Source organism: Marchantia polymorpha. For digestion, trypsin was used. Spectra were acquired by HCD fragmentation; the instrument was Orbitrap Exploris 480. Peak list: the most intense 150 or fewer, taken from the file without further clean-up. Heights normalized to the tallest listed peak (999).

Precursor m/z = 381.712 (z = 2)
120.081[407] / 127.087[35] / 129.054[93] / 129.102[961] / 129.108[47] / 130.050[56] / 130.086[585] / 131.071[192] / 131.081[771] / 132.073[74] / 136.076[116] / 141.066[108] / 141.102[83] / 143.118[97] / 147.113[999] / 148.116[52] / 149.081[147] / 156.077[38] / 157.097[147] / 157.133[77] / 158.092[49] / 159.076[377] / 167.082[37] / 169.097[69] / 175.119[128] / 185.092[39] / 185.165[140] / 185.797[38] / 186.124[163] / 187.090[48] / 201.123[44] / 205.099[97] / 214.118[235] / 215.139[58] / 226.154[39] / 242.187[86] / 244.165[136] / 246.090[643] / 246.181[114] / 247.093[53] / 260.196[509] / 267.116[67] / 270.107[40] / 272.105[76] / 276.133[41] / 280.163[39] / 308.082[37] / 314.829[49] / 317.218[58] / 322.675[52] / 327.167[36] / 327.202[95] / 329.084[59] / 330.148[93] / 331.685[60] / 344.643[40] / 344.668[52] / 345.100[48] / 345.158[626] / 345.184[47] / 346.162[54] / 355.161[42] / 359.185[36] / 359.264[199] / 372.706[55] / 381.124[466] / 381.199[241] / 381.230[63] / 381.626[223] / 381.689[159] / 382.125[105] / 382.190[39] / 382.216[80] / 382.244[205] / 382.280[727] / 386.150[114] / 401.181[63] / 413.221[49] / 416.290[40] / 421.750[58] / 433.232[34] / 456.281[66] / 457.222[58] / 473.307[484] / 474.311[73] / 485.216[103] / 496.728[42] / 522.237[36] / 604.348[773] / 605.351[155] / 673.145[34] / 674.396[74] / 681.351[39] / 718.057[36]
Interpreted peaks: 147.113 [y1 +K], 260.196 [y2 +L], 359.264 [y3 +V], 473.307 [y4 +N], 604.348 [y5 +M], 159.076 [b2 +GT], 129.102 [y1-H2O], 130.086 [y1-NH3], 242.187 [y2-H2O], 456.281 [y4-NH3], 141.066 [b2-H2O], 272.105 [b3-H2O], 386.150 [b4-H2O], 485.216 [b5-H2O], 131.081 [a2], 372.706 [p-H2O++], 186.124 [int. NV-CO], 214.118 [int. NV], 246.090 [int. MN], 327.202 [int. NVL], 345.158 [int. MNV], 148.116 [y1 iso1], 247.093 [int. MN iso1], 346.162 [int. MNV iso1], 474.311 [y4 iso1], 605.351 [y5 iso1]
Possible sequences:
1. GTMNVLK	good, 95%
PTMs: none | Elemental formula: C32H59N9O10S | Calculated monoisotopic mass: 761.4106 Da | Precursor neutral mass: 761.409 Da | Order not fixed by the main ion series: G1-T2